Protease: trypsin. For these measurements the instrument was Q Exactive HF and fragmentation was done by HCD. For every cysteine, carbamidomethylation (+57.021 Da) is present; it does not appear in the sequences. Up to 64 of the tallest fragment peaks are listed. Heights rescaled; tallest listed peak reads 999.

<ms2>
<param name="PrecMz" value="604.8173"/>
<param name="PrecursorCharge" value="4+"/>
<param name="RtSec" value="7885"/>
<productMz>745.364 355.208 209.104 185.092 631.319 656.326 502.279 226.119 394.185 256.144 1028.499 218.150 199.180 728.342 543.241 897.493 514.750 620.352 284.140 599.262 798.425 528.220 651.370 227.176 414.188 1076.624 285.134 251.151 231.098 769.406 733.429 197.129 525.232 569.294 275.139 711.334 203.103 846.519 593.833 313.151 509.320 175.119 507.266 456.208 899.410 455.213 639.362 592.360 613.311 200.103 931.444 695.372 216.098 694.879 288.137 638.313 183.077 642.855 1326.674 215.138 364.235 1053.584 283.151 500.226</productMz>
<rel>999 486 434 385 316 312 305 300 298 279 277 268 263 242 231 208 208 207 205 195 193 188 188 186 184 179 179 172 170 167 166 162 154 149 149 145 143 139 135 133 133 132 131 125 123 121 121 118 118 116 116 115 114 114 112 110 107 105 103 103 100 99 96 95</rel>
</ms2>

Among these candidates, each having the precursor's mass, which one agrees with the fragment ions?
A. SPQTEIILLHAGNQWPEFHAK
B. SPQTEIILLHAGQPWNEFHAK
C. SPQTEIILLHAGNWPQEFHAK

B, which is SPQTEIILLHAGQPWNEFHAK.

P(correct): 99%
Fragment ions:
b2: 185.09
internal II-CO: 199.18
internal TE-CO: 203.10
internal HA: 209.10
y2: 218.15
internal PQ: 226.12
internal II: 227.18
internal TE: 231.10
internal LH: 251.15
internal PW-CO: 256.14
internal PW: 284.14
internal FH: 285.13
b3: 313.15
y3: 355.21
internal LLH: 364.24
internal HAGQ: 394.19
internal PQTE: 456.21
y4: 502.28
y8(2+): 514.75
b5-H2O: 525.23
internal NEFH: 528.22
b5: 543.24
internal PQTEI: 569.29
b11-NH3(2+): 593.83
y5-H2O: 613.31
y5: 631.32
b6-H2O: 638.31
b6: 656.33
b13(2+): 694.88
y12(2+): 711.33
y6-NH3: 728.34
y6: 745.36
b7: 769.41
y7: 931.44
y8: 1028.50